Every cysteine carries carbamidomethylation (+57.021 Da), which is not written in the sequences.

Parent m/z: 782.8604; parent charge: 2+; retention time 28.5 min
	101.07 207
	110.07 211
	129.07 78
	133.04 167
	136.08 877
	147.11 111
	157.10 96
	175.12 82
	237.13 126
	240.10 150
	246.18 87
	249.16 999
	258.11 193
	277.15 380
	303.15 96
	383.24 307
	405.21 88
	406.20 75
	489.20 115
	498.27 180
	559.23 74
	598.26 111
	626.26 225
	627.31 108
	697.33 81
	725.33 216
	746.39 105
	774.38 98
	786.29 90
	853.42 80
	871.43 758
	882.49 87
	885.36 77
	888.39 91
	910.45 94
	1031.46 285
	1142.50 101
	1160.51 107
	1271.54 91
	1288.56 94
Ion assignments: 147.11 (y1 +K), 246.18 (y2 +V), 383.24 (y3 +H), 498.27 (y4 +D), 627.31 (y5 +E), 774.38 (y6 +F), 871.43 (y7 +P), 1031.46 (y8 +C), 1160.51 (y9 +Q[Deamidated]), 1288.56 (y10 +Q), 277.15 (b2 +YL), 405.21 (b3 +Q), 853.42 (y7-18), 1142.50 (y9-18), 1271.54 (y10-17), 249.16 (a2), 237.13 (int. HV), 258.11 (int. QQ[Deamidated]), 489.20 (int. PFED), 626.26 (int. PFEDH), 725.33 (int. PFEDHV), 101.07 (immonium Q), 110.07 (immonium H), 133.04 (immonium C(cam)), 136.08 (immonium Y)
Suggested sequence: YLQQ[Deamidated]CPFEDHVK (95%)
Elemental formula: C70H101N17O22S | Calculated monoisotopic mass: 1563.7028 Da | Precursor error: +2.2 ppm | Share of listed intensity explained: 82% | Bonds covered: 10 of 11 | Protein: Albumin (ALB, P02768) | Residues: 54-65 | Observed mass: 1563.706 Da | Stretches of unproven order: Y1-L2

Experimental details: The sample was obtained from Homo sapiens. Tandem mass spectra were obtained by HCD.